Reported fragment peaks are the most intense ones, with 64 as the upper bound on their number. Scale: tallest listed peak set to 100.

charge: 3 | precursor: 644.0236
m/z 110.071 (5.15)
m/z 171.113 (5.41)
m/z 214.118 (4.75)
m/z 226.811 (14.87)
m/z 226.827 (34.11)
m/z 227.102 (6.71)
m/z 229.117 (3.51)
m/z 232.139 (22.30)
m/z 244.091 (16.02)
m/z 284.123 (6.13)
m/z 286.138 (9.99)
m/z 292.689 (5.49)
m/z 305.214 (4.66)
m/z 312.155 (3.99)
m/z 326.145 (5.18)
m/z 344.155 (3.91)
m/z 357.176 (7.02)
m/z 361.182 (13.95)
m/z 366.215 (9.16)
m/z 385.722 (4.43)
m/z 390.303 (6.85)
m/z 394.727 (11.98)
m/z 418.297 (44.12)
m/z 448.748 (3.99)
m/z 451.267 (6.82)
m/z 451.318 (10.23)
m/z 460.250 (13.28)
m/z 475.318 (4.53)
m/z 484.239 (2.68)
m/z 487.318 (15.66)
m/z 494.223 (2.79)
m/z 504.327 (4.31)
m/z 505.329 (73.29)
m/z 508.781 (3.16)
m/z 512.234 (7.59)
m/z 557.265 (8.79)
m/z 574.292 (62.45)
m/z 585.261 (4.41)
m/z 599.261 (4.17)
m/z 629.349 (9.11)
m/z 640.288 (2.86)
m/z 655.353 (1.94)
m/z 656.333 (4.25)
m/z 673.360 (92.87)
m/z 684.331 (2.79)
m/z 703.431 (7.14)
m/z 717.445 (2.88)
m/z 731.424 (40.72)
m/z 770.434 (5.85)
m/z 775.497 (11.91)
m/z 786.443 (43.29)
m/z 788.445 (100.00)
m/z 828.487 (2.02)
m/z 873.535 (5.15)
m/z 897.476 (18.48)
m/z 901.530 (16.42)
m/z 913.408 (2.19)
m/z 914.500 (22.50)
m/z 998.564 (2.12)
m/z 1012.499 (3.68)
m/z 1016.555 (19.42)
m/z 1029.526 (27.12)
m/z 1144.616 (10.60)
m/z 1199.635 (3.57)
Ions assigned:
ion	m/z
y2 +GR	232.139
y3 +E	361.182
y4 +V	460.250
y5 +N	574.292
y6 +V	673.360
y7 +L	786.443
y8 +Q	914.500
y9 +D	1029.526
y11 +GL	1199.635
b1 +[TMTpro]-I	418.297
b2 +S	505.329
b4 +PE	731.424
b5 +G	788.445
b6 +L	901.530
b7 +D	1016.555
b8 +Q	1144.616
y3-NH3	344.155
y5-NH3	557.265
y6-H2O	655.353
y6-NH3	656.333
y8-NH3	897.476
y8-H2O²⁺	448.748
y9-NH3	1012.499
b2-H2O	487.318
b5-H2O	770.434
a1	390.303
a4	703.431
a6	873.535
internal GL	171.113
internal VN	214.118
internal PE	227.102
internal LD	229.117
internal DQ	244.091
internal PEG	284.123
internal GLD	286.138
internal LDQ	357.176
internal PEGLD	512.234
internal PEGLDQ	640.288
cleaved tag	305.214
Suggested sequence: [TMTpro]-ISPEGLDQLVNVEGR
Confidence: near certain
Mods: a TMTpro tag on the N-terminus
Precursor error: -0.1 ppm
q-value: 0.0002
Protein: Uncharacterized protein (Bd2496, Q6MKB0)
Location: 116-130
Residues whose order the peaks leave open: P3-E4, G14-R15

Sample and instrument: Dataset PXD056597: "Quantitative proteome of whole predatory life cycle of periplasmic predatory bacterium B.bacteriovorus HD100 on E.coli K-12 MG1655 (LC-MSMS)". The sample was prepared from Bdellovibrio bacteriovorus HD100. Experimental condition: strain: HD100 and K-12 MG1655; material: cell pellet; genotype: wild type; medium: Ca/HEPES buffer. Digestion enzyme: trypsin. Spectra were acquired on Orbitrap Fusion Lumos.